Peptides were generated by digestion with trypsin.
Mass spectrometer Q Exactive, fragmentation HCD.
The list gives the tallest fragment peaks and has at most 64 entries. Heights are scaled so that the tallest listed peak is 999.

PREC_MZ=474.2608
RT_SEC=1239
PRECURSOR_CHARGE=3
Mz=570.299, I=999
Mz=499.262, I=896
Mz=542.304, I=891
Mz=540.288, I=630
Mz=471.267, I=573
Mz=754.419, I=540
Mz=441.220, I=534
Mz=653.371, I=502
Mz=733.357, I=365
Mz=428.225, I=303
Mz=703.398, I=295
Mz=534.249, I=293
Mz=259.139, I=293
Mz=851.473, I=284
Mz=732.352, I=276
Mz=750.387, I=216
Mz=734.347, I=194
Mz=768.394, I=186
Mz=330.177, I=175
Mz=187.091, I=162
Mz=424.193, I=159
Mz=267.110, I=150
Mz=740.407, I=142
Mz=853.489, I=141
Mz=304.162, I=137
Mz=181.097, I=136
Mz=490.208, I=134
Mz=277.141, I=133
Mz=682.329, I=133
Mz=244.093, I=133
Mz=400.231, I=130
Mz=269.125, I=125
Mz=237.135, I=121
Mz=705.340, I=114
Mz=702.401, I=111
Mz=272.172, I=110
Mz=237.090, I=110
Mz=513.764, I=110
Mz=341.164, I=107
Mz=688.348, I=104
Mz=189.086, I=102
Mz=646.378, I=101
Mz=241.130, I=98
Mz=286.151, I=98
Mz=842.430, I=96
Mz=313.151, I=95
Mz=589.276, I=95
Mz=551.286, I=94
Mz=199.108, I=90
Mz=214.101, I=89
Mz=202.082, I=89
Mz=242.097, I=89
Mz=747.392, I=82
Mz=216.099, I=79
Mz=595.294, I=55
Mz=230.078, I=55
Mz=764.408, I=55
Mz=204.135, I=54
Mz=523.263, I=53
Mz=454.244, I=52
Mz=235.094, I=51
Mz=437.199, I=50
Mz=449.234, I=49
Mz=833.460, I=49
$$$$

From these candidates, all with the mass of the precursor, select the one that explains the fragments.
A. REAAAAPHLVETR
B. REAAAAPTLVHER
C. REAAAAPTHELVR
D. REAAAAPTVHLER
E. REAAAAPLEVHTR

Pick B, REAAAAPTLVHER. Match counts for b and y ions: 6 for A, 11 for B, 8 for C, 9 for D and 6 for E.

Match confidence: very high, 99%
Fragment assignments: 181.097: int PT-H2O; 199.108: int PT; 237.135: int VH; 241.130: b5-H2O^2+; 267.110: int HE; 269.125: b2-NH3; 277.141: b6-NH3^2+; 286.151: b2; 304.162: y2; 400.231: a4; 424.193: y3-NH3; 428.225: b4; 441.220: y3; 471.267: a5; 499.262: b5; 523.263: y4-NH3; 540.288: y4; 542.304: a6; 570.299: b6; 653.371: y5; 740.407: a8; 750.387: b8-H2O; 754.419: y6; 768.394: b8; 833.460: y7-H2O; 851.473: y7